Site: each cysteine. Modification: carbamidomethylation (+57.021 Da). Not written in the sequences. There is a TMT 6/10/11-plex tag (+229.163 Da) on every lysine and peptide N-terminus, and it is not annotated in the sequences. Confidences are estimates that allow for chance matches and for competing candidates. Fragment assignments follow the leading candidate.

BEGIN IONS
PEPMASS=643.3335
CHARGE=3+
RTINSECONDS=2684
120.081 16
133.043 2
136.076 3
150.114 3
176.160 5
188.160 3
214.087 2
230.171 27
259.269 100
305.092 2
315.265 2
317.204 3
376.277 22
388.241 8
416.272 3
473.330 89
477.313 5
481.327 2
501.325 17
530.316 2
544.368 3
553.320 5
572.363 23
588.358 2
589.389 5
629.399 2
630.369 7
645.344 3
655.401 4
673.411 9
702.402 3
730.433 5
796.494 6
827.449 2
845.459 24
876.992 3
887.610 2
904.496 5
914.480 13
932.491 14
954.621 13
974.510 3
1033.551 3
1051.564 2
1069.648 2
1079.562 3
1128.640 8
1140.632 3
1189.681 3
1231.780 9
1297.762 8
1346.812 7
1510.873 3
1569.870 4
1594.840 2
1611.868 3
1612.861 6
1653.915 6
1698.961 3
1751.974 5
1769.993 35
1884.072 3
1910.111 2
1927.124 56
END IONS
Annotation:
m/z 376.277: y1 +K
m/z 473.330: y2 +P
m/z 588.358: y3 +D
m/z 702.402: y4 +N
m/z 388.241: b2 +GT
m/z 501.325: b3 +I
m/z 572.363: b4 +A
m/z 673.411: b5 +T
m/z 730.433: b6 +G
m/z 845.459: b7 +D
m/z 932.491: b8 +S
m/z 1079.562: b9 +F
m/z 655.401: b5-H2O
m/z 827.449: b7-H2O
m/z 914.480: b8-H2O
m/z 544.368: a4
m/z 904.496: a8
m/z 1051.564: a9
m/z 120.081: immonium F
m/z 230.171: intact tag
Interpretation: GTIATGDSFM(+15.99)NDPK [99%]
Modifications: oxidation on M10
Chemical formula: C77[13C]8H136N18[15N]2O28S
Monoisotopic mass: 1926.9763 Da
Matched intensity: 45%
Protein: 5'-methylthioadenosine/S-adenosylhomocysteine nucleosidase (mtnN, O32028)
Order taken from the database: G1-T2

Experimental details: Sample organism: Bacillus subtilis PY79. Experimental condition: strain: PY79; material: mature spores; extract: high pH reversed-phase peptide fraction; fraction: 3. Cleavage enzyme: trypsin. MS used: Orbitrap Fusion.